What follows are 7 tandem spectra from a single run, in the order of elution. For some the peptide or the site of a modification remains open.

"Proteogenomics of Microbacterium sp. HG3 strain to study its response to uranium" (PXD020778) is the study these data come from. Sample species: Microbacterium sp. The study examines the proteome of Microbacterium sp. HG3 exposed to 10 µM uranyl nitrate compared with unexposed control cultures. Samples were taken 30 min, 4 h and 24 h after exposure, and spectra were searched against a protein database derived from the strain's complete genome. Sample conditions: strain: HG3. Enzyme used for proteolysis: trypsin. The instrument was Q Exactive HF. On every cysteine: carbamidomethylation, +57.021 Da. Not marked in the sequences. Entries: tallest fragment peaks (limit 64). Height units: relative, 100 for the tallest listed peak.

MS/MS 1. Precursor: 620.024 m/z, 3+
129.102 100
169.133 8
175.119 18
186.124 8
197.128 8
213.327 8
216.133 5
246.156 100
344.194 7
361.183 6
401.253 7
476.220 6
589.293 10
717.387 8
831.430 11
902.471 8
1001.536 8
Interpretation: KSGKPVFLVANKIDDAR
Posterior probability: 0.99
Fragment annotation: y(2)+ (246.156), y(1)+ (175.119), y(7)+ (831.430), y(5)+ (589.293), y(6)+ (717.387), y(9)+ (1001.536), internal GK (186.124), internal PV-CO (169.133), internal PV (197.128), y(8)+ (902.471), b(4)+ (401.253), internal PVF (344.194), y(3)+ (361.183), b(2)+ (216.133)

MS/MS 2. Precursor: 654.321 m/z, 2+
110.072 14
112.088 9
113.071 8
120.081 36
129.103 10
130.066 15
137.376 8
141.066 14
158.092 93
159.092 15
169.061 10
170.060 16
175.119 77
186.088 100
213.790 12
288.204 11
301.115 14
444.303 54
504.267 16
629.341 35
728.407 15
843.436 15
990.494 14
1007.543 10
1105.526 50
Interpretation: NADFDVSDRIR
Posterior probability: 0.99
Fragment annotation: b(2)+ (186.088), a(2)+ (158.092), y(1)+ (175.119), y(3)+ (444.303), y(9)-NH3+ (1105.526), imm. F (120.081), y(5)-NH3+ (629.341), y(8)++ (504.267), y(6)-NH3+ (728.407), y(7)-NH3+ (843.436), b(3)+ (301.115), y(8)-NH3+ (990.494), y(2)+ (288.204), b(2)-NH3+ (169.061), y(8)+ (1007.543), imm. R-NH3 (112.088)

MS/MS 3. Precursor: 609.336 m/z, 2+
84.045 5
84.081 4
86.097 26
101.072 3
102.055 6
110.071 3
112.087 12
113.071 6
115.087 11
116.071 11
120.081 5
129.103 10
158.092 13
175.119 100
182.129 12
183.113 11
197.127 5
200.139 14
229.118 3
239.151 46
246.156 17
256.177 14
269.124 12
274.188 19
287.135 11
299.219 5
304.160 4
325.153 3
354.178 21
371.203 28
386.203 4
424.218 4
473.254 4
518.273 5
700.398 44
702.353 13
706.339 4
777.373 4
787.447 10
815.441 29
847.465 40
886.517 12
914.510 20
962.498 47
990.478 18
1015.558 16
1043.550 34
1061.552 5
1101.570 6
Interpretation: VRDFPSLVER
Posterior probability: 0.99
Fragment annotation: y(1)+ (175.119), y(8)+ (962.498), b(2)-NH3+ (239.151), y(6)+ (700.398), y(7)+ (847.465), b(9)+ (1043.550), b(7)+ (815.441), b(3)+ (371.203), imm. L/I (86.097), b(3)-NH3+ (354.178), b(8)+ (914.510), a(9)+ (1015.558), b(2)+ (256.177), y(1)-NH3+ (158.092), b(6)+ (702.353), imm. R-NH3 (112.087), a(8)+ (886.517), y(2)-NH3+ (287.135), a(7)+ (787.447), y(9)-NH3+ (1101.570), imm. E (102.055), imm. F (120.081), b(4)+ (518.273), imm. E-H2O (84.045), y(3)-NH3+ (386.203), y(2)+ (304.160), internal VE (229.118)

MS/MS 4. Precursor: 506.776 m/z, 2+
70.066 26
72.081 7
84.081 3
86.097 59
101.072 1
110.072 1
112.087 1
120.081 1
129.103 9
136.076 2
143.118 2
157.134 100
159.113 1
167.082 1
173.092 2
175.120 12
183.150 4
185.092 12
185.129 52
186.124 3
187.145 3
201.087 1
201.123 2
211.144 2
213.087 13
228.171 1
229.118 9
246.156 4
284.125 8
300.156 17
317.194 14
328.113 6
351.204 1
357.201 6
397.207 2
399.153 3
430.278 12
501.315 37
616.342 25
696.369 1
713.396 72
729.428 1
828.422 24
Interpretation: ALDPDALAAR
Posterior probability: 0.99
Fragment annotation: a(2)+ (157.134), y(7)+ (713.396), imm. L/I (86.097), b(2)+ (185.129), y(5)+ (501.315), imm. P (70.066), y(6)+ (616.342), y(8)+ (828.422), b(3)+ (300.156), y(3)+ (317.194), internal DP (213.087), y(1)+ (175.120), internal DP-CO (185.092), y(4)+ (430.278), internal LD (229.118), internal PDA (284.125), y(7)++ (357.201), internal DPD (328.113), y(2)+ (246.156), internal DPDA (399.153), internal LD-CO (201.123), b(4)+ (397.207), imm. R-NH3 (112.087)

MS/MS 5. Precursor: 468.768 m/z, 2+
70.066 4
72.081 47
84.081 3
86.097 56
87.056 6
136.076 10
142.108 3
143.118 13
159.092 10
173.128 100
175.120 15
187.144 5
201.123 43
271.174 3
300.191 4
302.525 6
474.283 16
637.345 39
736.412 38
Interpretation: SLVYWLR
Posterior probability: 0.99
Fragment annotation: a(2)+ (173.128), imm. L/I (86.097), imm. V (72.081), b(2)+ (201.123), y(4)+ (637.345), y(5)+ (736.412), y(3)+ (474.283), y(1)+ (175.120), imm. Y (136.076), imm. W (159.092), b(3)+ (300.191), y(2)-NH3+ (271.174)

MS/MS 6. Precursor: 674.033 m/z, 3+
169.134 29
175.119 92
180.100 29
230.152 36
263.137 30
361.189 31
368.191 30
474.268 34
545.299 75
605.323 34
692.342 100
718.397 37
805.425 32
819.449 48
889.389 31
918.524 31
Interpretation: TKPGVNVVSSVFLM[Oxidation]ALADR
Posterior probability: 0.90
Fragment annotation: y(6)+ (692.342), y(1)+ (175.119), y(5)+ (545.299), b(2)+ (230.152), y(4)+ (474.268), y(7)+ (805.425), y(3)+ (361.189), internal PGVN (368.191)

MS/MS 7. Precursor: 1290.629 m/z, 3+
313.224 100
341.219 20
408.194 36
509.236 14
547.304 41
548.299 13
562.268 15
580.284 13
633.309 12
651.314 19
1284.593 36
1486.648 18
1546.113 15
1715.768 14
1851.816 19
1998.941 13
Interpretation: LAGVPYFTAAPDVLDEVLFHEVSDSSATEFDAAMVR
Posterior probability: 0.60
Fragment annotation: a(4)+ (313.224), y(5)+ (547.304), y(12)+ (1284.593), internal PYF (408.194), b(4)+ (341.219), internal PYFTAA (651.314), y(17)+ (1851.816), y(14)+ (1486.648)